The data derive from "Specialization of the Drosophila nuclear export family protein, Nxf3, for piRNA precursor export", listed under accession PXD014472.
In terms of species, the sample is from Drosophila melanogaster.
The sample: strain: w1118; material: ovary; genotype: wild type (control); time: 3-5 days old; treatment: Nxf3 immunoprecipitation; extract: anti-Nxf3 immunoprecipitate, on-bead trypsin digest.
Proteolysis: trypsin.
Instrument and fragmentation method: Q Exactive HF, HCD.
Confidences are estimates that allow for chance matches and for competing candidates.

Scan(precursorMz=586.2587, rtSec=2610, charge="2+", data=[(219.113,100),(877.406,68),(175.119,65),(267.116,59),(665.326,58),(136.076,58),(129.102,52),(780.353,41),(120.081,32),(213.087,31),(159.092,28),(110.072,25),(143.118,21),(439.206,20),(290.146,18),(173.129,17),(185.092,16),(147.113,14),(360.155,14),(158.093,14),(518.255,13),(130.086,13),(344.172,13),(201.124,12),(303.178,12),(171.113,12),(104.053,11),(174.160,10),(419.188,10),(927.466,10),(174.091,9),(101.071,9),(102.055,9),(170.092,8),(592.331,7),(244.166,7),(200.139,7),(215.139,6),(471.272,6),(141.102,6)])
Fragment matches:
| m/z | ion |
|---|---|
| 175.119 | y1 |
| 290.146 | y2 |
| 419.188 | y3 |
| 518.255 | y4 |
| 665.326 | y5 |
| 780.353 | y6 |
| 877.406 | y7 |
| 439.206 | y7++ |
| 158.093 | y1-NH3 |
| 267.116 | a2 |
| 185.092 | int PD-CO |
| 213.087 | int PD |
| 360.155 | int PDF |
| 102.055 | imm(E) |
| 104.053 | imm(M) |
| 120.081 | imm(F) |
| 136.076 | imm(Y) |
Match: YMPDFVEDR
Confidence: 99%
PTMs: none; Elemental formula: C52H74N12O17S; Intensity explained: 57%; Bond coverage: 7 of 8; From protein: Interferon-related developmental regulator 1 (Ifrd1, Q9VQI5); Residues: 85-93; Species: Drosophila melanogaster